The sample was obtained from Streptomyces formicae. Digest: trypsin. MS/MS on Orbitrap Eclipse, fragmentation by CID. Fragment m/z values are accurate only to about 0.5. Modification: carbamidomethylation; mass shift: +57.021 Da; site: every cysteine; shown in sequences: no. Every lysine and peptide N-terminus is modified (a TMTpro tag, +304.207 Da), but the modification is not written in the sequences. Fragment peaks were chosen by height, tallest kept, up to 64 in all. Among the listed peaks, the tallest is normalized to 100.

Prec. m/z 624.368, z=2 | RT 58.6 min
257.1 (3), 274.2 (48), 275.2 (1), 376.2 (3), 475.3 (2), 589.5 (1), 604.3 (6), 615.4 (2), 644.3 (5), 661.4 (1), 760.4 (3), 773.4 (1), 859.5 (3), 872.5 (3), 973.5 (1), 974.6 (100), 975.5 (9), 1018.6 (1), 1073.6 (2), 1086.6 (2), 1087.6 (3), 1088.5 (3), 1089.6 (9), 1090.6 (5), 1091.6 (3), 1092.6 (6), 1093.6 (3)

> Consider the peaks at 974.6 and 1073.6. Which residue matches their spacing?
The match is valine (V): gap 99.0, residue mass 99.1.

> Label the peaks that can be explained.
y(2) at 274.2, y(6) at 644.3, y(7) at 773.4, y(8) at 872.5, b(1) at 376.2, b(2) at 475.3, b(3) at 604.3, b(4) at 661.4, b(5) at 760.4, b(6) at 859.5, b(7) at 974.6, b(8) at 1073.6, y(2)-NH3 at 257.1, b(7) isotope at 975.5

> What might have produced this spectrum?
AVEGVVDVR
Confidence: 99%
Alternatives: -

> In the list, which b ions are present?
b1, b2, b3, b4, b5, b6, b7 and b8.

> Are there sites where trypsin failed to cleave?
None present.

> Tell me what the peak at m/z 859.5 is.
At m/z 859.5 the ion is b(6), which denotes the first 6 residues (AVEGVV), charge 1+.

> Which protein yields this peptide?
Inosine-5'-monophosphate dehydrogenase (KY5_7548, A0A291QM24), residues 198 to 206 (other genes whose proteins hold it: 1).